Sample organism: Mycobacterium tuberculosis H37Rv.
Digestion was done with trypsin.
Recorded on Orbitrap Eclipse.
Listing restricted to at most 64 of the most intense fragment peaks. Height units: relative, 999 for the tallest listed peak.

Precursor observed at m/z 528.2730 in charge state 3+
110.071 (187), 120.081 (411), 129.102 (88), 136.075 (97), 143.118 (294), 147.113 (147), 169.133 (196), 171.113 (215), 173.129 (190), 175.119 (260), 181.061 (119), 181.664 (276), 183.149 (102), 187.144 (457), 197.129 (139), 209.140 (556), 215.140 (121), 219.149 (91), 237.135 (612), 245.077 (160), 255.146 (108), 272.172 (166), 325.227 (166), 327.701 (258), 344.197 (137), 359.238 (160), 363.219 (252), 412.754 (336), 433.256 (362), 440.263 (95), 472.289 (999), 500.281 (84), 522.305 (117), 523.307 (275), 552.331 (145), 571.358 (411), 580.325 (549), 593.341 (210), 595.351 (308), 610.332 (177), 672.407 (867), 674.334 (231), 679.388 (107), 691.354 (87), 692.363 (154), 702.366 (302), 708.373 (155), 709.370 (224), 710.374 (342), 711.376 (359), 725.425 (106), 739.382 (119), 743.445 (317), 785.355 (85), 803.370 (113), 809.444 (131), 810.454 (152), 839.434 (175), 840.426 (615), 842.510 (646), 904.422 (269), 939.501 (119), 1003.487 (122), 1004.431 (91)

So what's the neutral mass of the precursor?
It is 1581.797 Da, since (m/z − 1.00728) × 3 gives that value.

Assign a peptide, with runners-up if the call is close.
HVPVFVTESM[Oxidation]VGHK, probability 99%

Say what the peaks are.
y8-CH4SO (840.426); b2 (237.135); a2 (209.140); b5 (580.325); immonium F (120.081); b4 (433.256); y8 (904.422); y6 (674.334); immonium H (110.071); y6-CH4SO (610.332); y1 (147.113); a5 (552.331); PVF internal (344.197); y9 (1003.487); y7 (803.370); b6 (679.388); y4 (440.263); y1-H2O (129.102); y7-H2O (785.355)

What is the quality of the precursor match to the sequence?
Calc. m/z 528.2731, error -0.1 ppm.

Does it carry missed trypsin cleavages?
There are none.